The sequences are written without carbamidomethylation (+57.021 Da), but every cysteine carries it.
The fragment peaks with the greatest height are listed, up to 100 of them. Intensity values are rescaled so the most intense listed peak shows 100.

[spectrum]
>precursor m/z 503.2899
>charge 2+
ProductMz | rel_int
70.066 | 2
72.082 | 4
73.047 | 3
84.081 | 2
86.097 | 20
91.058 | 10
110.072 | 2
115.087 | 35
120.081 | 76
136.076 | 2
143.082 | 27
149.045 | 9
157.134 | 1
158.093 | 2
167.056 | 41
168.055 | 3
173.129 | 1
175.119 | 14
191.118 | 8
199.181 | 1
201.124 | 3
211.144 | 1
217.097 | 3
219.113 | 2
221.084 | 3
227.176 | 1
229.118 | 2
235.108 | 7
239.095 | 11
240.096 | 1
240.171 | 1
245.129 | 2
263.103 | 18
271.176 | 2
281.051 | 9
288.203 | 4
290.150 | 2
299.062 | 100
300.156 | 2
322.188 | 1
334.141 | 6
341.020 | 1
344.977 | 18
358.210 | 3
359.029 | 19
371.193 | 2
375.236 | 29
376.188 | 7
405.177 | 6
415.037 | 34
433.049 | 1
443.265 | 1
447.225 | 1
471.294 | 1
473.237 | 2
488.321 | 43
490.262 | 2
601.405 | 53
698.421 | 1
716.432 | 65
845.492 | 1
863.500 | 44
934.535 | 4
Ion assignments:
* 175.119 = y1
* 288.203 = y2
* 375.236 = y3
* 488.321 = y4
* 601.405 = y5
* 716.432 = y6
* 863.500 = y7
* 934.535 = y8
* 143.082 = b2
* 290.150 = b3
* 405.177 = b4
* 158.093 = y1-NH3
* 271.176 = y2-NH3
* 358.210 = y3-NH3
* 471.294 = y4-NH3
* 698.421 = y6-H2O
* 845.492 = y7-H2O
* 115.087 = a2
* 173.129 = int(LS-CO)
* 191.118 = int(AF-CO)
* 199.181 = int(LL-CO)
* 201.124 = int(LS)
* 219.113 = int(AF)
* 227.176 = int(LL)
* 229.118 = int(DL)
* 235.108 = int(FD-CO)
* 263.103 = int(FD)
* 334.141 = int(AFD)
* 376.188 = int(FDL)
* 447.225 = int(AFDL)
* 86.097 = imm(L/I)
* 120.081 = imm(F)
ID: AAFDLLSLR
Estimated confidence: 0.99
Also possible: none found
Modifications: none
Elemental formula: C46H76N12O13
Cleavages seen: 8 of 8
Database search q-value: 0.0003
Species: Enterobacter cloacae
Stretches of unproven order: none

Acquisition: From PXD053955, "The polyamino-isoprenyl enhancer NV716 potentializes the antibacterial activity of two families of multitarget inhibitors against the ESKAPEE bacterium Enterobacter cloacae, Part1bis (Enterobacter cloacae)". Sample source (organism): Enterobacter cloacae. The sample: strain: ATCC 23355; material: cell lysate; extract: streptavidin enrichment of click-labelled proteins. Proteolysis was carried out with trypsin. Spectra from Q Exactive Plus. Fragment peaks have been charge-reduced to 1+ wherever their charge could be determined.